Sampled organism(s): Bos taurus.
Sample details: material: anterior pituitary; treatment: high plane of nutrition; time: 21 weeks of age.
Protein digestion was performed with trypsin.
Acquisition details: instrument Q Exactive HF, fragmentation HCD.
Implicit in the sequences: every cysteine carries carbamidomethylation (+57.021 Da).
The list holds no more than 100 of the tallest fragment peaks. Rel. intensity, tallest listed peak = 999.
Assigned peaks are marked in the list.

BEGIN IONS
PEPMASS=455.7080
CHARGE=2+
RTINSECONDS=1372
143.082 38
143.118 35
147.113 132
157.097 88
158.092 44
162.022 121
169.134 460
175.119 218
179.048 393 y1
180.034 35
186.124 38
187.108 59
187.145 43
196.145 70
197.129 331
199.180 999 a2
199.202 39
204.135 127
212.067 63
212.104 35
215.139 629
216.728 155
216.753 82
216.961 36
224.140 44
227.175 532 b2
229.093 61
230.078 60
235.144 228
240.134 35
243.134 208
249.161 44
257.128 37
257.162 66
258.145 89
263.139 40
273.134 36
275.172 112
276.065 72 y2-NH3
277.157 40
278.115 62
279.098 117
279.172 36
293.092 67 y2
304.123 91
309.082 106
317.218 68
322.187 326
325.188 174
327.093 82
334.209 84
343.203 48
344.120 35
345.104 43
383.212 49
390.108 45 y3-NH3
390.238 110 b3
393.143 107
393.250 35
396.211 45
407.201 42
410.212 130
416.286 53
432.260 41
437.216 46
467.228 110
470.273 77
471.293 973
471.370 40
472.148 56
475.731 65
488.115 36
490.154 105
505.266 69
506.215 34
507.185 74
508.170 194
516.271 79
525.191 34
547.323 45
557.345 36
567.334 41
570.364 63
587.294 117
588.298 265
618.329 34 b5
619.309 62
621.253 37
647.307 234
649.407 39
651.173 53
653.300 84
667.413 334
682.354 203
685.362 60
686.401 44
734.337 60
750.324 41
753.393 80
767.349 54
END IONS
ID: IIYNNNC
Confidence: probable, 90%
Modified residues: only the fixed ones
Molecular formula: C38H59N11O13S
Calculated monoisotopic mass: 909.4015 Da
Mass error: -0.0 ppm
Neutral mass: 909.401 Da